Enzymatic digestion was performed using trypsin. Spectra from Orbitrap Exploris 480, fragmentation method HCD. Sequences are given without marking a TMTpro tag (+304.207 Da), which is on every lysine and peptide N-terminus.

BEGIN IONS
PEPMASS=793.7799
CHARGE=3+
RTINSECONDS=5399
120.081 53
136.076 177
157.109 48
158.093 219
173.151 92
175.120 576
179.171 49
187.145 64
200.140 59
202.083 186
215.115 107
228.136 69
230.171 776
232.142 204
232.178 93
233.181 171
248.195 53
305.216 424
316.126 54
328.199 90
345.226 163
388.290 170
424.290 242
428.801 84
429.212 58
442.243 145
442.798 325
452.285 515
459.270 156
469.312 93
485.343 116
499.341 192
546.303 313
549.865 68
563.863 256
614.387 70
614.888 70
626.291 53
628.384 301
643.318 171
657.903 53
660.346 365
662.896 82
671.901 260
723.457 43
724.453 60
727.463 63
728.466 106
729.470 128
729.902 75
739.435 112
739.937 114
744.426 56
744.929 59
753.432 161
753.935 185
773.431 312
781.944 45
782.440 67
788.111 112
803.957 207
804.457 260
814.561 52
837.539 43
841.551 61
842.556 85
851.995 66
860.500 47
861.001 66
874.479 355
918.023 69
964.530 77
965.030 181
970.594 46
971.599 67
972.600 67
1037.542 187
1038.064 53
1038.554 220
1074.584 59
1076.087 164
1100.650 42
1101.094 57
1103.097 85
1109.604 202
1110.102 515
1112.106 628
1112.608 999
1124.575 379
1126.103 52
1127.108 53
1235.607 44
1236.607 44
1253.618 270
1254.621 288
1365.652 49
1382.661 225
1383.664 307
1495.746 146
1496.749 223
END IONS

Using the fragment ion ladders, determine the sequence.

The precursor, m/z 793.7799 with charge state 3+, has neutral mass 2378.318 Da.

Starting from water plus a proton (19.018), the y series reads from the C-terminus:
y1 175.120: +156.102 = R
y2 232.142: +57.022 = G
y3 345.226: +113.084 = L/I
y4 459.270: +114.044 = N
y5 546.303: +87.033 = S
y6 660.346: +114.043 = N
y7 773.431: +113.085 = L/I
y8 874.479: +101.048 = T
y9 1037.542: +163.063 = Y
y10 1124.575: +87.033 = S
y11 1253.618: +129.043 = E
y12 1382.661: +129.043 = E
y13 1495.746: +113.085 = L/I
Between the last y ion and the whole peptide (MH+): 883.58 = a gap, perhaps F + K(+304.21), after taking off the terminal +304.21

Combined: [883.58 Da]LEESYTLNSNLGR. These steps give only the mass of each gap. L is written for L/I.

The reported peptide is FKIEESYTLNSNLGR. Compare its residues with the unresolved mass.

Gap 883.58 -> [+304.2071]-FK[+304.2071] (883.578)
Calculated mass 2378.309 Da; observed 2378.318 Da.

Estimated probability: 99%
Fragment annotation: [(120.081, "imm(F)"), (136.076, "imm(Y)"), (157.109, "y1-H2O"), (158.093, "y1-NH3"), (175.120, "y1"), (200.140, "internal LN-CO"), (202.083, "internal NS"), (215.115, "y2-NH3"), (228.136, "internal LN"), (232.142, "y2"), (305.216, "cleaved tag"), (316.126, "internal NSN"), (328.199, "y3-NH3"), (345.226, "y3"), (424.290, "a1"), (429.212, "internal LNSN"), (442.243, "y4-NH3"), (442.798, "b2++"), (452.285, "b1"), (459.270, "y4"), (499.341, "b3++"), (546.303, "y5"), (563.863, "b4++"), (628.384, "b5++"), (643.318, "y6-NH3"), (660.346, "y6"), (662.896, "b6-H2O++"), (671.901, "b6++"), (744.426, "b7-H2O++"), (744.929, "b7-H2O++ M+1"), (753.432, "b7++"), (753.935, "b7++ M+1"), (773.431, "y7"), (788.111, "parent-NH3+++"), (803.957, "b8++"), (804.457, "b8++ M+1"), (860.500, "b9++"), (861.001, "b9++ M+1"), (874.479, "y8"), (964.530, "y14++"), (1037.542, "y9"), (1038.554, "y9 M+1"), (1124.575, "y10"), (1235.607, "y11-H2O"), (1236.607, "y11-H2O M+1"), (1253.618, "y11"), (1254.621, "y11 M+1"), (1382.661, "y12"), (1383.664, "y12 M+1"), (1495.746, "y13"), (1496.749, "y13 M+1")]